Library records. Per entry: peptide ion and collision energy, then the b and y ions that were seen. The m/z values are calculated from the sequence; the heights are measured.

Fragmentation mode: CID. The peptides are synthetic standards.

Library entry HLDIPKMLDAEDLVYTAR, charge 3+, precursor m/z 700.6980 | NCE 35
240.134 1 b4++
246.156 2 y2
251.150 27 b2
305.171 1 y5++
347.204 15 y3
352.708 4 b6++
366.177 15 b3
418.228 5 b7++
419.227 2 y7++
474.770 10 b8++
479.261 61 b4
510.267 71 y4
519.267 1 y9++
532.284 34 b9++
567.802 14 b10++
576.314 7 b5
609.336 56 y5
632.324 5 b11++
689.837 26 b12++
704.409 3 b6
722.420 35 y6
746.379 30 b13++
762.890 3 y13++
795.913 22 b14++
811.416 46 y14++
835.449 7 b7
837.446 38 y7
867.958 24 y15++
877.445 15 b15++
925.472 100 y16++
927.969 6 b16++
948.534 6 b8
963.487 2 b17++
966.489 29 y8
982.014 41 y17++
1037.526 35 y9
1063.560 4 b9
1134.598 3 b10
1152.553 25 y10
1263.640 1 b11
1265.637 11 y11
1378.667 1 b12
1396.678 4 y12
1524.773 1 y13
1621.825 1 y14

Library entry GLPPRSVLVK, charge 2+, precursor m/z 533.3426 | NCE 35
171.113 1 b2
246.181 2 y2
261.163 1 b5++
268.166 1 b3
273.186 1 y5++
351.237 1 y6++
354.214 1 b7++
359.265 1 y3
365.218 1 b4
410.756 2 b8++
448.290 100 y8++
458.334 1 y4
460.290 2 b9++
504.832 3 y9++
521.319 2 b5
545.366 1 y5
608.352 1 b6
701.467 1 y6
707.420 3 b7
798.520 6 y7
820.504 10 b8
895.572 13 y8
919.572 17 b9

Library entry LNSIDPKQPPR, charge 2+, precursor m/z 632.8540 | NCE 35
228.134 7 b2
272.172 1 y2
313.193 1 y5++
315.166 7 b3
361.719 10 y6++
369.224 31 y3
419.233 3 y7++
428.250 2 b4
475.775 5 y8++
497.272 9 b9++
497.283 9 y4
519.291 21 y9++
543.277 33 b5
545.798 2 b10++
576.312 8 y10++
625.378 3 y5
640.330 1 b6
722.431 100 y6
768.425 3 b7
837.458 20 y7
896.484 21 b8
950.542 4 y8
993.536 1 b9
1037.574 6 y9
1090.589 6 b10
1151.617 1 y10

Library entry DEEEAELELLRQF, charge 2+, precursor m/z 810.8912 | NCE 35
245.077 1 b2
294.145 16 y2
374.119 2 b3
403.232 1 y6++
450.246 64 y3
503.162 4 b4
524.295 1 y8++
563.330 24 y4
574.199 5 b5
624.335 1 y10++
664.322 63 b11++
676.414 19 y5
688.856 2 y11++
703.242 11 b6
728.352 75 b12++
753.378 5 y12++
805.457 2 y6
816.326 5 b7
918.541 11 y7
945.368 20 b8
1047.583 7 y8
1058.452 33 b9
1118.620 4 y9
1171.536 68 b10
1247.663 2 y10
1327.638 100 b11
1376.706 1 y11
1455.696 3 b12
1505.748 1 y12

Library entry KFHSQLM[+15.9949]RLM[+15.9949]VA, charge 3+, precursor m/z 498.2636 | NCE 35
189.123 6 y2
207.118 1 b3++
276.171 2 b2
303.176 1 y5++
314.664 4 b5++
336.159 3 y3
371.206 11 b6++
376.693 3 y6++
413.230 9 b3
433.235 7 y7++
444.723 7 b7++
522.774 3 b8++
540.781 8 y9++
579.316 6 b9++
605.344 5 y5
609.310 7 y10++
628.320 4 b5
652.834 100 b10++
682.844 12 y11++
702.368 69 b11++
741.404 1 b6
752.379 11 y6
865.463 6 y7
888.440 1 b7
993.522 1 y8
1080.554 1 y9
1304.660 1 b10

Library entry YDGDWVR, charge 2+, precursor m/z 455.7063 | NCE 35
175.119 11 y1
274.187 21 y2
279.098 51 b2
288.150 2 y4++
316.661 1 y5++
336.119 4 b3
374.175 1 y6++
451.146 1 b4
460.267 6 y3
575.294 4 y4
632.315 100 y5
637.225 2 b5
736.294 5 b6
747.342 20 y6